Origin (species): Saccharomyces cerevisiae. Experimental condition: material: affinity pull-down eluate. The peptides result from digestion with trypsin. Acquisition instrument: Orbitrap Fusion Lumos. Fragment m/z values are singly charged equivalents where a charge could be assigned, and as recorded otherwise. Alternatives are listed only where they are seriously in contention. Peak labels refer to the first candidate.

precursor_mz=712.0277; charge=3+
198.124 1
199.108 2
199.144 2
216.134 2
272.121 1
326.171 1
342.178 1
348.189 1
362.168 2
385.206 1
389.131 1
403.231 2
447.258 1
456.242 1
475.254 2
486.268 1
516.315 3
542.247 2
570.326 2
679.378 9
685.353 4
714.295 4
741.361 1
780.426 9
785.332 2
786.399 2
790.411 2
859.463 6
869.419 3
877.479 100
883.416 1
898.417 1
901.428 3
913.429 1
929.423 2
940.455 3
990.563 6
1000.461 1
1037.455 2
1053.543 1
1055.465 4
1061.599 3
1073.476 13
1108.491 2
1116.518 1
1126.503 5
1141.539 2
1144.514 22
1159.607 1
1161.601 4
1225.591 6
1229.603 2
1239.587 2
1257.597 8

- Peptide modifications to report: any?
  No, none to report.

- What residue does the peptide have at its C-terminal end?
  Arginine (R).

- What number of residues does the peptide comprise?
  Peptide length = 20 residues.

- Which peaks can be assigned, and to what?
  internal SK-H2O 198.124
internal PT 199.108
internal SK 216.134
internal PLD 326.171
b4-H2O 342.178
internal PTY 362.168
internal DTDG 389.131
y3 403.231
internal LPTY 475.254
y4 516.315
internal PLDTD 542.247
b6 570.326
y5 679.378
b7 685.353
y6 780.426
b8 786.399
y7-H2O 859.463
y7 877.479
b9-H2O 883.416
b9 901.428
y8 990.563
b11-H2O 1055.465
y9 1061.599
b11 1073.476
a12 1116.518
b12-H2O 1126.503
b12 1144.514
y10-NH3 1159.607
a13 1229.603
b13-H2O 1239.587
b13 1257.597

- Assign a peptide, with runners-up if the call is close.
  GSSKPLDTDGDALPTYLLDR (secure)

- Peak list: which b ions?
  b6, b7, b8, b9, b11, b12 and b13.